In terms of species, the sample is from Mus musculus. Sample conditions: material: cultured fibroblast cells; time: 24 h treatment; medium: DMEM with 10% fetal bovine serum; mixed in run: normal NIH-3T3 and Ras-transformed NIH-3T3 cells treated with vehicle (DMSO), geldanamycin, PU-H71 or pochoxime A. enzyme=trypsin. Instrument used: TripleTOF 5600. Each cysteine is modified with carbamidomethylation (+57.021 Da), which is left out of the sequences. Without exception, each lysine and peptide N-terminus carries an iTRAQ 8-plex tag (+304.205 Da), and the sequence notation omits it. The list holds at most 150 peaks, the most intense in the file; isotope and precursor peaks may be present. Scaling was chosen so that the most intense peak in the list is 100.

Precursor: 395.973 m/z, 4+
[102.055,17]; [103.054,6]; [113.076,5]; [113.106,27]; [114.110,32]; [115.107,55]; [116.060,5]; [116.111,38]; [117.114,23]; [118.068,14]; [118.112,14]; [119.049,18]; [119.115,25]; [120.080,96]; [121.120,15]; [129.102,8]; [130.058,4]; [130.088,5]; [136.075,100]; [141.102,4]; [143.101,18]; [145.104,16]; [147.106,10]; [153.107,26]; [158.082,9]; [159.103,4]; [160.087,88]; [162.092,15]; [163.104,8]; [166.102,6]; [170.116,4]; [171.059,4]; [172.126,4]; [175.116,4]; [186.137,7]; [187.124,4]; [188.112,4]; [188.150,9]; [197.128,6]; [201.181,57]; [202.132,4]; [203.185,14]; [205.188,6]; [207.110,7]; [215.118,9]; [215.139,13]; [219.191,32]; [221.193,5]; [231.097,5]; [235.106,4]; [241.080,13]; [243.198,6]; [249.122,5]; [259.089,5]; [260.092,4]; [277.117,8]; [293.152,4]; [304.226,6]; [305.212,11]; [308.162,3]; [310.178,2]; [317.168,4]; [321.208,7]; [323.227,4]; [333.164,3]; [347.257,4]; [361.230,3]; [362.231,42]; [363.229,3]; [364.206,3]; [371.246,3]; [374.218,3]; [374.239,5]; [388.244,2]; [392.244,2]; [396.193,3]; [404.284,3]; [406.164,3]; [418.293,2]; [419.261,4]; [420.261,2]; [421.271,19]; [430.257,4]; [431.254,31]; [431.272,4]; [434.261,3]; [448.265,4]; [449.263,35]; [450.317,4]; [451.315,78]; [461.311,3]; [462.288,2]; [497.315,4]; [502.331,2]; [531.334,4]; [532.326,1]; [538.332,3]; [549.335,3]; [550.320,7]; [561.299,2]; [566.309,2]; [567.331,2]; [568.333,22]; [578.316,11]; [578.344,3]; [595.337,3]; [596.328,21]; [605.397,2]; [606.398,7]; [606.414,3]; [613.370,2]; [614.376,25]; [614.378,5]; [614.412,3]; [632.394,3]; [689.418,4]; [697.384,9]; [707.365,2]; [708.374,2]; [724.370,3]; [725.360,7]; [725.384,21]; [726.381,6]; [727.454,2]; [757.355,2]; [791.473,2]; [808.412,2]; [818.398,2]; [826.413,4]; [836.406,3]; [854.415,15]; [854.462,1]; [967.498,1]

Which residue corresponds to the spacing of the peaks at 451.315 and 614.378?
For a gap of 163.063, the match is tyrosine (Y), with residue mass 163.063.

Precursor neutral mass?
Evaluating 4 × (m/z − 1.00728) gives 1579.863 Da.

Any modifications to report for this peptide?
No, nothing to report.

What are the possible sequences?
GSFEEIYK 0.99

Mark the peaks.
y1+ (451.315), y2+ (614.378), y3+ (727.454), b1+ (362.231), b2+ (449.263), b3+ (596.328), b5+ (854.415), b6+ (967.498), b2-H2O+ (431.254), b3-H2O+ (578.316), b4-H2O+ (707.365), b5-H2O+ (836.406), a2+ (421.271), a3+ (568.333), a5+ (826.413), imm. E (102.055), imm. Y (136.075), cleaved tag (305.212), reporter ion (113.106), reporter ion (114.110), reporter ion (115.107), reporter ion (116.111), reporter ion (117.114), reporter ion (118.112), reporter ion (119.115), reporter ion (121.120)